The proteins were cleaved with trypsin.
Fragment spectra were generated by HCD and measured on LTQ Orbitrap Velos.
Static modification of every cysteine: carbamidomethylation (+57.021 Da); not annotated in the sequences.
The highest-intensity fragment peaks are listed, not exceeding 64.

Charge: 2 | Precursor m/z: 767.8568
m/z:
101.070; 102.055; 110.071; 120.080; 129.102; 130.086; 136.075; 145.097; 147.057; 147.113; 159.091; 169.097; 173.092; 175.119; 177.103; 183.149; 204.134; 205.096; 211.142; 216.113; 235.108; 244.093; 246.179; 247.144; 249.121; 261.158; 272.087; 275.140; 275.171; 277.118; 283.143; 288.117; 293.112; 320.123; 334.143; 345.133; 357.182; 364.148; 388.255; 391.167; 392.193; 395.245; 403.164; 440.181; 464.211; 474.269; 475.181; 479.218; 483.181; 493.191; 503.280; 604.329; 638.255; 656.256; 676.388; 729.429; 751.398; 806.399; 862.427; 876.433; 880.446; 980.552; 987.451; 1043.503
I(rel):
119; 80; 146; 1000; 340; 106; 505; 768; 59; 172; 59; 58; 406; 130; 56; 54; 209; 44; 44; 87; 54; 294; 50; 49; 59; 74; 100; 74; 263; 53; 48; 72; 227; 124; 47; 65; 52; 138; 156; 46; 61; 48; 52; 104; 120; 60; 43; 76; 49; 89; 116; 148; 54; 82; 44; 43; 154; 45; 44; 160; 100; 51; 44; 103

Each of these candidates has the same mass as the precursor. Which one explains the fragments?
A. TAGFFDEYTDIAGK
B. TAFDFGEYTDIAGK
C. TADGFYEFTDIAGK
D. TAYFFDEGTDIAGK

Answer: C
Ion types: b and y; matched: 7 for A, 7 for B, 11 for C and 7 for D.

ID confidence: 99%
Assigned peaks:
102.06	imm(E)
120.08	imm(F)
129.10	y1-H2O
130.09	y1-NH3
136.08	imm(Y)
145.10	a2
147.11	y1
173.09	b2
177.10	int GF-CO
204.13	y2
205.10	int GF
244.09	int ADG
249.12	int FT
275.17	y3
277.12	int EF
288.12	b3
293.11	int YE
320.12	int DGF
364.15	int FTD
388.26	y4
440.18	int FYE
493.19	int EFTD
503.28	y5
604.33	y6
751.40	y7
862.43	y8-H2O
880.45	y8
1043.50	y9